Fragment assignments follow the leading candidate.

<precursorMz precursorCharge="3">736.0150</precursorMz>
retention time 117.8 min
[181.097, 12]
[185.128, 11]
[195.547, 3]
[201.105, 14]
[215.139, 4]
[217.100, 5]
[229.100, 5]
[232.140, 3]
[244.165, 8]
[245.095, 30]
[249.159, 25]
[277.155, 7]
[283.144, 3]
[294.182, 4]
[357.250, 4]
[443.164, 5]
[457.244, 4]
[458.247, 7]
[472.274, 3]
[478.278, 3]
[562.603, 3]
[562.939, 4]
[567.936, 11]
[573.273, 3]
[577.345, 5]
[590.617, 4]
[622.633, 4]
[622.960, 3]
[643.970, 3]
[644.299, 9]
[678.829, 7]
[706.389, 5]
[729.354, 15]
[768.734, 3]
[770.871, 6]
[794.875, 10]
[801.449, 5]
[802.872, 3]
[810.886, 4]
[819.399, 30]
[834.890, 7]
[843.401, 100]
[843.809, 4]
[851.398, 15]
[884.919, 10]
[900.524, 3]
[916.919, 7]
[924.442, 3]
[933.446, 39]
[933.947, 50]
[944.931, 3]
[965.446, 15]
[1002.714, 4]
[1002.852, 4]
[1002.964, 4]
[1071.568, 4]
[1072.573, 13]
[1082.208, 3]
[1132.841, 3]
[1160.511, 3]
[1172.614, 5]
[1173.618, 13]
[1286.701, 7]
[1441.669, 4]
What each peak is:
* 232.140 = y2 +GR
* 478.278 = y4 +FV
* 577.345 = y5 +V
* 706.389 = y6 +E
* 678.829 = y11^2+
* 729.354 = y12^2+ +T
* 794.875 = y13^2+ +M
* 843.401 = y14^2+ +P
* 916.919 = y15^2+ +M(ox)
* 965.446 = y16^2+ +P
* 643.970 = y16^3+
* 277.155 = b2 +LY
* 834.890 = y14-17^2+
* 884.919 = y15-64^2+
* 933.446 = y16-64^2+
* 457.244 = b4-64
* 249.159 = a2
* 933.947 = y16-64^2+ isotope
Sequences that fit: {"LYPM(ox)PMTSYERDEVFVGR": "75%", "LYPMPM(ox)TSYERDEVFVGR": "20%"}
Same sequence; the site is what is uncertain.
Protein: Aspartate-semialdehyde dehydrogenase (asd, Q8KB62)
Species: Chlorobaculum tepidum
Likely also present: AIITGDVTQVDLPK, charge 2, m/z 735.41; its peaks: b2 185.128, y2 244.165, y3 357.250, y4 472.274, y10 1071.568, y11 1172.614

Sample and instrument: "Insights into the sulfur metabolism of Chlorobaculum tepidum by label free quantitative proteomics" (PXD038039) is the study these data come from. The biological material was derived from Chlorobaculum tepidum TLS. Sample conditions: material: whole cell lysate; time: 40 hours post incubation. Proteins were proteolysed with trypsin. Dissociation method: HCD.